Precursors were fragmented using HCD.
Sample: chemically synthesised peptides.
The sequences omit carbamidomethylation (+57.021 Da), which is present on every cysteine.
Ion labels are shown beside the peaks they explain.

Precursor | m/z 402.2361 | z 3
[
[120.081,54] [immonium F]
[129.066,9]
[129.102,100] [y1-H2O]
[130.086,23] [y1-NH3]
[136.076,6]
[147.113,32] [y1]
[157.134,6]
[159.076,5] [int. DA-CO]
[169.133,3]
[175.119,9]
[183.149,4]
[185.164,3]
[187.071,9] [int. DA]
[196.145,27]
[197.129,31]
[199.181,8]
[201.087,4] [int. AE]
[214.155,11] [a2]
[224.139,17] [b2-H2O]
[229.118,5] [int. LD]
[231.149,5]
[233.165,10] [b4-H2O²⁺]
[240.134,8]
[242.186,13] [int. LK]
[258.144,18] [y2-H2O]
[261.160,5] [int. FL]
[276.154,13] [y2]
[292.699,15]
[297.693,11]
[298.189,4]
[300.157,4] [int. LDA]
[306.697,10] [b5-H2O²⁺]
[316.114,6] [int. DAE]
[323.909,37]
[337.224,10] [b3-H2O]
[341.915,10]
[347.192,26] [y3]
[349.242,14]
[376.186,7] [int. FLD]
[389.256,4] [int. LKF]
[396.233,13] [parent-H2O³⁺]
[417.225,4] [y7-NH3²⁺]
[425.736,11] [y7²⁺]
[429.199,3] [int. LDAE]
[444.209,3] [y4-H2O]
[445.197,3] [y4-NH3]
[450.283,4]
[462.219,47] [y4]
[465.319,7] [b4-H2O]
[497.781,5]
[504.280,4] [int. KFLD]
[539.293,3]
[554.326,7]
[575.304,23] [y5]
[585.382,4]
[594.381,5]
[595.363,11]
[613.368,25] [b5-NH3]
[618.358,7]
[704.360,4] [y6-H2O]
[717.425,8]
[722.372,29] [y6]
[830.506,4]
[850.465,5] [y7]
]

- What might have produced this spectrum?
  QILKFLDAEK [0.99]